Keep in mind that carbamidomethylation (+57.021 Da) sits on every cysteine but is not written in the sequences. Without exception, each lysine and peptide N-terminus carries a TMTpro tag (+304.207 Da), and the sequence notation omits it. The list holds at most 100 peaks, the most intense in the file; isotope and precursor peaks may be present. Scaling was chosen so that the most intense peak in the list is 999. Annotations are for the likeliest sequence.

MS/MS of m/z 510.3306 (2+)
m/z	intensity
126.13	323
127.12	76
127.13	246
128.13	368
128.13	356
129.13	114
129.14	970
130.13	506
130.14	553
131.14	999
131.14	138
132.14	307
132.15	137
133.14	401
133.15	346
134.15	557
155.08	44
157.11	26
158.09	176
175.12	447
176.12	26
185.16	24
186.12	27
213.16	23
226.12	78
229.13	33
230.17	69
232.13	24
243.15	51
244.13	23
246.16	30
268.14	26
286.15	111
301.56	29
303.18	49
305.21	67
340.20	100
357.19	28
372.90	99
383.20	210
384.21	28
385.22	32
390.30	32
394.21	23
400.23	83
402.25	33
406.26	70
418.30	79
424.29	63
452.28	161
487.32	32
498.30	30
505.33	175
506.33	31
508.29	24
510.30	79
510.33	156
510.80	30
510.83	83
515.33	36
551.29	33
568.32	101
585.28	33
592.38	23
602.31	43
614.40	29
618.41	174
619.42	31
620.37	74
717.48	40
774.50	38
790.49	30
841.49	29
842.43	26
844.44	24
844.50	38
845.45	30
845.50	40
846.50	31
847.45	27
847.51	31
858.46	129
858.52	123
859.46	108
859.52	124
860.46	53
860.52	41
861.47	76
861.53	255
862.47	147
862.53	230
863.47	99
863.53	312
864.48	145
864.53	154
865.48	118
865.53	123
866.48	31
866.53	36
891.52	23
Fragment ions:
y1 +R: 175.12
y2 +A: 246.16
y3 +G: 303.18
y4 +V: 402.25
y5 +L: 515.33
y6 +V: 614.40
b1 +T: 406.26
b2 +V: 505.33
b3 +L: 618.41
b4 +V: 717.48
b5 +G: 774.50
y1-H2O: 157.11
y1-NH3: 158.09
y2-NH3: 229.13
y3-NH3: 286.15
y4-NH3: 385.22
y5-NH3: 498.30
b2-H2O: 487.32
p++: 510.33
whole tag: 305.21
reporter ion: 126.13
reporter ion: 127.12
reporter ion: 127.13
reporter ion: 128.13
reporter ion: 128.13
reporter ion: 129.13
reporter ion: 129.14
reporter ion: 130.13
reporter ion: 130.14
reporter ion: 131.14
reporter ion: 131.14
reporter ion: 132.14
reporter ion: 132.15
reporter ion: 133.14
reporter ion: 133.15
reporter ion: 134.15
y1 isotope: 176.12
b2 isotope: 506.33
p++ isotope: 510.83
b3 isotope: 619.42
Assignment: TVLVGAR (confidence 99%)
Calculated mass: 1018.6460 Da
Mass error: +0.7 ppm
Matched intensity: 66%
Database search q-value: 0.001
Neutral mass: 1018.647 Da
Order not fixed by the main ion series: none

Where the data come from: The material is from Rattus norvegicus. Conditions of this sample: material: whole brain. The protease used was trypsin. Tandem mass spectra were obtained on Orbitrap Fusion by means of HCD fragmentation.